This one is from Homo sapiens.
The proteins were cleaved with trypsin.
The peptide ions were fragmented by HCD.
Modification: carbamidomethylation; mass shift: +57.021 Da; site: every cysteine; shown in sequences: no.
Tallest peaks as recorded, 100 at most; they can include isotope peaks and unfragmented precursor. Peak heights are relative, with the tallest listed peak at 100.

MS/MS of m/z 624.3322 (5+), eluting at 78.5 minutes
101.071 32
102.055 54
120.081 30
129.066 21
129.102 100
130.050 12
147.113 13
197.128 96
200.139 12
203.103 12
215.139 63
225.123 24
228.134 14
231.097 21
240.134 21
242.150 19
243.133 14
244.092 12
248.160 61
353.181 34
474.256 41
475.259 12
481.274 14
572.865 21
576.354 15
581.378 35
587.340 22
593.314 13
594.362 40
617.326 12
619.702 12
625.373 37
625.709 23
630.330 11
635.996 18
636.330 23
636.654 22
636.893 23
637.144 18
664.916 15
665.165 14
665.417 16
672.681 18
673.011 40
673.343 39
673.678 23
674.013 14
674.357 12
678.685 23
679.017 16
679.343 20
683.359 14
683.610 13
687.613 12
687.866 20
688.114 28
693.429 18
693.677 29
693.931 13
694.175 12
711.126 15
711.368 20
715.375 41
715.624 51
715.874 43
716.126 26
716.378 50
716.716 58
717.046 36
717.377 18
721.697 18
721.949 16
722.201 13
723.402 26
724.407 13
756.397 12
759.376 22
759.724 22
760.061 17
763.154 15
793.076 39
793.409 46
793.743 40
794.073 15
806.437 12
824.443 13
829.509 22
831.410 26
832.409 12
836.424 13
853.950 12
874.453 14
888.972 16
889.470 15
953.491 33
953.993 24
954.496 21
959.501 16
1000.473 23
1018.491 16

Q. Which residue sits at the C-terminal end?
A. Lysine [K].

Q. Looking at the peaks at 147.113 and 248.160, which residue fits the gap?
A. A difference of 101.047 is observed; it matches threonine (T), residue mass 101.048.

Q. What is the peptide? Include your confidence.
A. {"EIQKLETELQEATKEFQIKEDIPETK": "99%"}

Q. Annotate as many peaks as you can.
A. 101.071 -> immonium Q | 102.055 -> a1 | 120.081 -> immonium F | 129.102 -> y1-H2O | 147.113 -> y1 | 215.139 -> a2 | 225.123 -> b2-H2O | 243.133 -> b2 | 248.160 -> y2 | 353.181 -> b3-H2O | 474.256 -> y4 | 475.259 -> y4+i | 481.274 -> b4-H2O | 587.340 -> y5 | 594.362 -> b5-H2O | 635.996 -> y16³⁺ | 636.330 -> y16³⁺+i | 674.357 -> y11²⁺ | 678.685 -> y17³⁺ | 679.017 -> y17³⁺+i | 716.378 -> y18³⁺ | 716.716 -> y18³⁺+i | 717.046 -> y18³⁺+2i | 717.377 -> y18³⁺+3i | 723.402 -> b6-H2O | 724.407 -> b6-H2O+i | 793.076 -> y20³⁺ | 793.409 -> y20³⁺+i | 793.743 -> y20³⁺+2i | 794.073 -> y20³⁺+3i | 824.443 -> b7-H2O | 831.410 -> y7 | 832.409 -> y7+i | 888.972 -> y15²⁺ | 889.470 -> y15²⁺+i | 953.491 -> y16²⁺ | 953.993 -> y16²⁺+i | 954.496 -> y16²⁺+2i | 959.501 -> y8

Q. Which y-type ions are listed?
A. y1, y2, y4, y5, y7, y8, y11, y15, y16, y17, y18 and y20.